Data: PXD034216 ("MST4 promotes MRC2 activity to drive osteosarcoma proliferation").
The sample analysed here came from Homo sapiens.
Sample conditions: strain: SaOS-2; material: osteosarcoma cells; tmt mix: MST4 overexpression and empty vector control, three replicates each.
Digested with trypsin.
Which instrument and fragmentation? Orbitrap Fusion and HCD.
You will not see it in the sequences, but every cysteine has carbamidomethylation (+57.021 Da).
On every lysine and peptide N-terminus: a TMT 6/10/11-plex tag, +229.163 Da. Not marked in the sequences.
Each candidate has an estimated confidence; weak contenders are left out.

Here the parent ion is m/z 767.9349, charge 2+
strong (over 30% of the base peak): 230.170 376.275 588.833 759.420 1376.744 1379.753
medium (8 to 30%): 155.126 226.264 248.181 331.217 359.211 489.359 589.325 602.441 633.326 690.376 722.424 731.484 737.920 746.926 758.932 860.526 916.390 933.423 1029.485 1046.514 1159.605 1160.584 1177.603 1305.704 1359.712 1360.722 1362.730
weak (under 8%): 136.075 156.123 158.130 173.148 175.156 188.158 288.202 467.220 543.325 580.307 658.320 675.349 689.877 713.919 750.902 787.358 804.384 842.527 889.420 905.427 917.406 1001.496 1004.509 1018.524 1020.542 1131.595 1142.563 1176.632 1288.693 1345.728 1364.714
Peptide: ECREEILK (0.98)
Molecular formula: C60[13C]8H117N15[15N]2O20S; Error: -2.5 ppm; Intensity explained: 48%; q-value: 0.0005; Precursor neutral mass: 1533.855 Da; Order taken from the database: C2-R3
Peak assignments: 759.420 parent-NH3++, 230.170 tag ion, 588.833 y7++, 376.275 y1, 758.932 parent-H2O++, 489.359 y2, 916.390 b5-NH3, 359.211 b1, 933.423 b5, 1029.485 b6-NH3, 1159.605 b7, 860.526 y5, 602.441 y3, 1046.514 b6, 331.217 a1, 731.484 y4, 1131.595 a7, 1142.563 b7-NH3, 675.349 b3, 905.427 a5, 804.384 b4, 787.358 b4-NH3, 842.527 y5-H2O, 658.320 b3-NH3, 580.307 b7++, 467.220 b5++